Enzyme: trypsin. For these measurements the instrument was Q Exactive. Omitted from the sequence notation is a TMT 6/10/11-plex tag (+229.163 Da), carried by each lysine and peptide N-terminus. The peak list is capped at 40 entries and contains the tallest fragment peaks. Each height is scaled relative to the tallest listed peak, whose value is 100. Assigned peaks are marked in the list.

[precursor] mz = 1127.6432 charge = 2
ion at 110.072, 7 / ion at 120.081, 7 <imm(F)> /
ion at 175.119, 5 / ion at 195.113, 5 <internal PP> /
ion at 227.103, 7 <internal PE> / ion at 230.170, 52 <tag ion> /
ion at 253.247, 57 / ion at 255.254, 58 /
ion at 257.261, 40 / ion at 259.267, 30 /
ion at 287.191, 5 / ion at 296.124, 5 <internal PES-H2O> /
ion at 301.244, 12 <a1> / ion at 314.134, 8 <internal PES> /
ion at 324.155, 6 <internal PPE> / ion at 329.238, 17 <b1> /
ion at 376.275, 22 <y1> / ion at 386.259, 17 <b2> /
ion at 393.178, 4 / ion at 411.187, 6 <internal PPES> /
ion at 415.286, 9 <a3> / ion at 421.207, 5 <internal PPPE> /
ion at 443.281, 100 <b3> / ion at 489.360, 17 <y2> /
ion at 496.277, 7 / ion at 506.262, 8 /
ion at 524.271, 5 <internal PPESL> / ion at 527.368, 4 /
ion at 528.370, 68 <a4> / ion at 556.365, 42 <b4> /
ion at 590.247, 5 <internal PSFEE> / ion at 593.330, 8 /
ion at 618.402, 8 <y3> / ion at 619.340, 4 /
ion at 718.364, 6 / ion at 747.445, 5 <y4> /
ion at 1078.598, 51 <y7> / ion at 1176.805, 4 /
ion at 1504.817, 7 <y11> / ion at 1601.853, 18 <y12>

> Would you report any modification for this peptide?
No modification to report.

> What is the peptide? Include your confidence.
VGGIPPPESLPSFEEIK, probability 99%

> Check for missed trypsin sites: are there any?
Count: 0.